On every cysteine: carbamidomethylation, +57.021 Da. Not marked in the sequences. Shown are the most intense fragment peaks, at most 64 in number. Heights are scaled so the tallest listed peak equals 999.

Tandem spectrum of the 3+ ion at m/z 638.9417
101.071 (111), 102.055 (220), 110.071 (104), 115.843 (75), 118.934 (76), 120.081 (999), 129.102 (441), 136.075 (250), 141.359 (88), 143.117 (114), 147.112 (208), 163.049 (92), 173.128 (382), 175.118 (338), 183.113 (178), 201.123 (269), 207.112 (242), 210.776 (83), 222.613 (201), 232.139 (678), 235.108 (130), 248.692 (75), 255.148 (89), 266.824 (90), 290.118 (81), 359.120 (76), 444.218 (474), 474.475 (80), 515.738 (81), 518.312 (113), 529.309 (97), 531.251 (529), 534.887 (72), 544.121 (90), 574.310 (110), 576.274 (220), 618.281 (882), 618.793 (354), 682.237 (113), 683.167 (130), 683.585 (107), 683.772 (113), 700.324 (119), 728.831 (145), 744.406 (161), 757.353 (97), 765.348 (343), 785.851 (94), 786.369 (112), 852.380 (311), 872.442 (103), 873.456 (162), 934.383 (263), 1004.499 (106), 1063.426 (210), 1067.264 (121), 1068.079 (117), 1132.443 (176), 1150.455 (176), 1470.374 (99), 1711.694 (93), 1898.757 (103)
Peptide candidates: {"KNFGEAGDDESFSSPDGR": "very strong, 99%"}
Modified residues: none
Elemental formula: C79H115N23O33
Calculated monoisotopic mass: 1913.8028 Da
Precursor mass error: +0.3 ppm
Backbone bonds with an ion: 9 of 17
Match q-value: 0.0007
Protein: Uncharacterized protein (AXG93_3017s1310, A0A176WGK5)
Protein positions: 762-779
Taxon: Marchantia polymorpha
Neutral mass: 1913.803 Da
Assigned peaks: {"y1": 175.12, "y2": 232.14, "y4": 444.22, "y4++": 222.61, "y5": 531.25, "y6": 618.28, "y7": 765.35, "y8": 852.38, "b5": 576.27, "b9": 934.38, "b10": 1063.43, "b11": 1150.46, "b11-H2O": 1132.44, "b13-H2O++": 683.77, "int. SF-CO": 207.11, "int. SF": 235.11, "int. AGDD": 359.12, "Imm-E": 102.06, "Imm-F": 120.08}

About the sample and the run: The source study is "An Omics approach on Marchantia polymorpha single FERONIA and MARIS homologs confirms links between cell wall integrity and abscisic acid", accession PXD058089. This one is from Marchantia polymorpha. Experimental condition: run type: fraction series; material: thallus with rhizoids; pooled conditions: Tak-1, Tak-2, Mpfer-1, Mpmri-1; extract: strong cation exchange fractionation; fraction: SCX fraction 7. Enzyme: trypsin. The measurements used Q Exactive Plus as the mass spectrometer and HCD for fragmentation.